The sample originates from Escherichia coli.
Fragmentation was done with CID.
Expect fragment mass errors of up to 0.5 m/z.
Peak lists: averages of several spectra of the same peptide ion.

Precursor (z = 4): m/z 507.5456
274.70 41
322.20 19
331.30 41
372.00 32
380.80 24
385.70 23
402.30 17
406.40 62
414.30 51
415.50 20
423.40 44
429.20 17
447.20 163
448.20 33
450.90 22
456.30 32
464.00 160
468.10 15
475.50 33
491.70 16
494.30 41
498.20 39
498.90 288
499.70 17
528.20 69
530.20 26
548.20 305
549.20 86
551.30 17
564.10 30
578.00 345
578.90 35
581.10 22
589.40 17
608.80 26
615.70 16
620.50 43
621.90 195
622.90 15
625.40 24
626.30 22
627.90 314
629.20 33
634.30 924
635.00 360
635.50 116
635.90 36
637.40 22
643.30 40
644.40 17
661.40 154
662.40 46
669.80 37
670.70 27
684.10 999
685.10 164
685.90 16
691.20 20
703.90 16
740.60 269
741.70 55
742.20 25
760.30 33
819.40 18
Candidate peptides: {"AAKIRRDDEVIVLTGKDK": "near certain"}
Mods: none
Molecular formula: C87H155N27O28
Monoisotopic mass: 2026.1535 Da
Intensity explained: 62%
Cleavages seen: 8 of 17
Source protein: Large ribosomal subunit protein uL24 (rplX, P60624)
Location: 2-19
Organism: Escherichia coli
Marked peaks: 447.20 -> y4, 448.20 -> y4+i, 464.00 -> b8(2+), 548.20 -> y5, 549.20 -> y5+i, 578.00 -> b10(2+), 608.80 -> y11(2+), 627.90 -> b17(3+), 634.30 -> b11(2+), 643.30 -> y6-H2O, 644.40 -> y6-H2O+i, 661.40 -> y6, 662.40 -> y6+i, 684.10 -> b12(2+), 740.60 -> b13(2+), 760.30 -> y7